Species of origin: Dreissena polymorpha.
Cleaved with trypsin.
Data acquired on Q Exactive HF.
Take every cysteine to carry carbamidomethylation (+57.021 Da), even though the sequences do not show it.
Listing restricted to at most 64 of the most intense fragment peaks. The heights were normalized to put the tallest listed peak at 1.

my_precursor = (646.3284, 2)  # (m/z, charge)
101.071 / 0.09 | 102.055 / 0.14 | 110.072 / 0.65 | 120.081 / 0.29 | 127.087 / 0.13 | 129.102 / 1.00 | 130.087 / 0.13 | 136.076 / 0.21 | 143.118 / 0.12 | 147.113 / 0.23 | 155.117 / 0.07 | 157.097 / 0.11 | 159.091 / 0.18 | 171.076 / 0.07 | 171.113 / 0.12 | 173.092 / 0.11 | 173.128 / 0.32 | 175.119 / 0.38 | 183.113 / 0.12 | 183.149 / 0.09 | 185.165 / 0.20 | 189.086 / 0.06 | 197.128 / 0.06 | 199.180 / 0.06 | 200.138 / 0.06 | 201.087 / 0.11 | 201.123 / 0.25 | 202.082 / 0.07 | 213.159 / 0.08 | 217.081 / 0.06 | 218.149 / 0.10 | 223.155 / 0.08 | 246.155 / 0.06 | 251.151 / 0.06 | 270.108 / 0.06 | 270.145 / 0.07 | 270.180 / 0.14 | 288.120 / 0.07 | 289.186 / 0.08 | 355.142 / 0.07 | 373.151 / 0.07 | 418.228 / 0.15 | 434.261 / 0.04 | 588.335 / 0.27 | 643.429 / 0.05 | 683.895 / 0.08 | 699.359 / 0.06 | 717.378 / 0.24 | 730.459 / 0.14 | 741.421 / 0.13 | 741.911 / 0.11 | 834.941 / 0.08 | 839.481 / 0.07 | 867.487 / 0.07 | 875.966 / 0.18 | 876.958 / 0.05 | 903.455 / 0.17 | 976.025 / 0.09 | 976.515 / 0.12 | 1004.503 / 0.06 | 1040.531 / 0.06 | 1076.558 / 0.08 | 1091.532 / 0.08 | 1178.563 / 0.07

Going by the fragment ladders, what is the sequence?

Neutral mass 1290.642 Da (precursor m/z 646.3284, 2+).

We read the y series from the C-terminus, starting from water plus a proton (19.018):
y1 147.113: +128.095 = K
y2 218.149: +71.036 = A
y3 289.186: +71.037 = A
y4 418.228: +129.042 = E
y6 588.335: +170.107 = a gap that could be A + V, or G + L/I
y7 717.378: +129.043 = E
y8 903.455: +186.077 = W
y9 1004.503: +101.048 = T
y10 1091.532: +87.029 = S
y11 1178.563: +87.031 = S
End of the y ladder to MH+: 113.09 = L/I

Sequence with mass gaps: LSSTWE[170.107 Da]EAAK. Mass does not tell L from I, so L stands for either.

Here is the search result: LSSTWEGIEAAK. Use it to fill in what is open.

170.107 = GI (calculated 170.106)
Total: 1290.646 Da calculated, 1290.642 Da from the precursor.

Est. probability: 99%
What each peak is: 129.102 = y1-H2O | 173.128 = a2 | 588.335 = y6 | 201.123 = b2 | 717.378 = y7 | 147.113 = y1 | 159.091 = imm(W) | 903.455 = y8 | 418.228 = y4 | 102.055 = imm(E) | 130.087 = y1-NH3 | 183.113 = b2-H2O | 218.149 = y2 | 289.186 = y3 | 1091.532 = y10 | 270.145 = b3-H2O | 373.151 = int(WEG) | 1178.563 = y11 | 699.359 = y7-H2O | 1004.503 = y9 | 200.138 = y2-H2O